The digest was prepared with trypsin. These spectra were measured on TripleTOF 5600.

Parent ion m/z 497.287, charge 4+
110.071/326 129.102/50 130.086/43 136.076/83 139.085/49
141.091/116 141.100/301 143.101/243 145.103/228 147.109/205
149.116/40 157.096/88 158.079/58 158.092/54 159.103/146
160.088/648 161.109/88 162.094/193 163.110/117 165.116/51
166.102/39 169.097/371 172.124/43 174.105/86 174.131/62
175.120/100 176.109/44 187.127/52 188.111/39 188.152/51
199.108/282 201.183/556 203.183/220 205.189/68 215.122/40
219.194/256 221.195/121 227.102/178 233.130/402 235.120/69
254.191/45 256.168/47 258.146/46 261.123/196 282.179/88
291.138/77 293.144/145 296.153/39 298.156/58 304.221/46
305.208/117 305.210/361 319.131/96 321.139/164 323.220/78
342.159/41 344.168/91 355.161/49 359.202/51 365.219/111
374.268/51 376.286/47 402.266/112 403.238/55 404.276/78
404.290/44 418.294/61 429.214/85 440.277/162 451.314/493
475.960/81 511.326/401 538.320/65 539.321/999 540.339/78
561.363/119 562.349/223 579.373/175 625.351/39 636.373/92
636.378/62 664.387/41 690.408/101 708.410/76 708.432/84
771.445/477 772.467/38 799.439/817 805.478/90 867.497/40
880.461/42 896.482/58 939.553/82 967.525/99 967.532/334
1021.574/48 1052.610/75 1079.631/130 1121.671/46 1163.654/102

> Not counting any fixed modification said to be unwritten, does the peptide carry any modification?
Yes, the peptide carries an iTRAQ 8-plex tag on the N-terminus and an iTRAQ 8-plex tag on K12.

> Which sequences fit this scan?
(+304.21)-PHPYPALTPEQK(+304.21), 0.99

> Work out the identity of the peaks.
539.321,b(2)
799.439,b(4)
451.314,y(1)
771.445,a(4)
511.326,a(2)
305.210,intact tag
967.532,b(6)
110.071,immonium H
562.349,y(2)-NH3
579.373,y(2)
561.363,y(2)-H2O
402.266,b(1)
1163.654,b(8)-H2O
690.408,y(3)-H2O
805.478,y(4)
282.179,internal PAL
429.214,internal PYPA
136.076,immonium Y
708.410,y(3)
636.378,b(3)
896.482,b(5)
403.238,y(4)(2+)
374.268,a(1)
355.161,internal PEQ

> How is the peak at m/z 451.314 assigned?
m/z: 451.314 | Ion: y(1) | Description: the last residue (K), charge 1+

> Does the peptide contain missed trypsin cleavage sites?
None present.

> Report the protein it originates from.
Fructose-bisphosphate aldolase A (Aldoa, P05064), residues 2 to 13.